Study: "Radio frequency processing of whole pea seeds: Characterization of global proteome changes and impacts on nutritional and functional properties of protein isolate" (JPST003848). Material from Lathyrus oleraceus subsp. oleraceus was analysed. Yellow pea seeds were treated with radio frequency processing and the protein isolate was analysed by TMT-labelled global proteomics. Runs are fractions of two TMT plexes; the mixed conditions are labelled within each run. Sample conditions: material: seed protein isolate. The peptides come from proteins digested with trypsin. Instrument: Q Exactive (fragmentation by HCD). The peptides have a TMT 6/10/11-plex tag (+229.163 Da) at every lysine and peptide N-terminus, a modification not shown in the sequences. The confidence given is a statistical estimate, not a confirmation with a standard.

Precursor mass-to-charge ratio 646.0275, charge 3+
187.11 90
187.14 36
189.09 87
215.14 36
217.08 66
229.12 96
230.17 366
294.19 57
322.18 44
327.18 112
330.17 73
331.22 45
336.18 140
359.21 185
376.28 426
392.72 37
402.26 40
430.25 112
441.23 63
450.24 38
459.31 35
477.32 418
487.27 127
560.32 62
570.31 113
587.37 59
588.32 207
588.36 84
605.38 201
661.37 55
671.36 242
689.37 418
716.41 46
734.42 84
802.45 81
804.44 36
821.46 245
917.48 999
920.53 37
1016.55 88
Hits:
1) EAGTTLDVVSEQTK: confident
Modifications: only the fixed ones
Backbone bonds with an ion: 13 of 13
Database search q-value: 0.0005
Observed mass: 1935.061 Da
Fragment annotation:
187.11,int(VS)
187.14,int(TL-CO)
189.09,int(SE-CO)
215.14,int(TL)
217.08,int(SE)
229.12,int(LD)
230.17,whole tag
294.19,y3-H2O 2+
330.17,int(TLD)
331.22,a1
359.21,b1
376.28,y1
402.26,a2
430.25,b2
459.31,y2-H2O
477.32,y2
487.27,b3
560.32,a4
570.31,b4-H2O
587.37,y3-H2O
588.32,b4
588.36,y3-NH3
605.38,y3
661.37,a5
671.36,b5-H2O
689.37,b5
716.41,y4-H2O
734.42,y4
802.45,b6
821.46,y5
917.48,b7
920.53,y6
1016.55,b8